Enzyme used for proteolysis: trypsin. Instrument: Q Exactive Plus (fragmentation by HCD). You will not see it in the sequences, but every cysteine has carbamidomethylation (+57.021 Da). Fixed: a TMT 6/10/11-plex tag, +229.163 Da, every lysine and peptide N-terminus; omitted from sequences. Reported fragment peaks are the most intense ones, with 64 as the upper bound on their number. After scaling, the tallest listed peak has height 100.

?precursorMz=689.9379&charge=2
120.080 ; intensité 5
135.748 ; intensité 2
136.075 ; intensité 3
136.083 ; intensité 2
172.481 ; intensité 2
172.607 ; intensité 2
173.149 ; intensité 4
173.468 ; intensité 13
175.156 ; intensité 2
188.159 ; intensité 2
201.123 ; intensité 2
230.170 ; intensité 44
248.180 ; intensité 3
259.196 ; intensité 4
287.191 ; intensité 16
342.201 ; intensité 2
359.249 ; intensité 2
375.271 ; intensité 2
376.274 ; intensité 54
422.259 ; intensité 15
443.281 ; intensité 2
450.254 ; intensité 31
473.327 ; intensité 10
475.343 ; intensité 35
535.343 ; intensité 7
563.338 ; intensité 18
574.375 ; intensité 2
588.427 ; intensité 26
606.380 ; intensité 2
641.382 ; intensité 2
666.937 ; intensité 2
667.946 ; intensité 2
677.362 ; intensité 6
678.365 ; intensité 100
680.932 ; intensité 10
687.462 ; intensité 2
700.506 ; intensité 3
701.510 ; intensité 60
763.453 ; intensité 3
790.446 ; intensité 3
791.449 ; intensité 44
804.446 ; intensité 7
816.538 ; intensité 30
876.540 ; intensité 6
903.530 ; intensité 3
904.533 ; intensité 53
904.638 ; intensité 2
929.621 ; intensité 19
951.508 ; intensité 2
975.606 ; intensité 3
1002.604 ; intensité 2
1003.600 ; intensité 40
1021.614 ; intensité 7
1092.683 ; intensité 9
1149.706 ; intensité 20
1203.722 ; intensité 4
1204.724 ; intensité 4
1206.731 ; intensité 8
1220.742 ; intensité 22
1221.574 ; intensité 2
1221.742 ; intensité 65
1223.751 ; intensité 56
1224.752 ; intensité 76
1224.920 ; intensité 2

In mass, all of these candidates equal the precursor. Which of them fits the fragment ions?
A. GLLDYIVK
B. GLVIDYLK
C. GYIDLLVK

Which one? C, GYIDLLVK. Looking at matched b and y ions, we get 8 for A, 4 for B and 14 for C.

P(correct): 99%
Fragment matches: 136.075: imm Y | 230.170: intact tag | 259.196: a1 | 287.191: b1 | 342.201: IDL internal | 359.249: y1-17 | 376.274: y1 | 422.259: a2 | 450.254: b2 | 475.343: y2 | 535.343: a3 | 563.338: b3 | 588.427: y3 | 678.365: b4 | 680.932: p-18^2+ | 701.510: y4 | 763.453: a5 | 791.449: b5 | 816.538: y5 | 876.540: a6 | 904.533: b6 | 929.621: y6 | 975.606: a7 | 1003.600: b7 | 1092.683: y7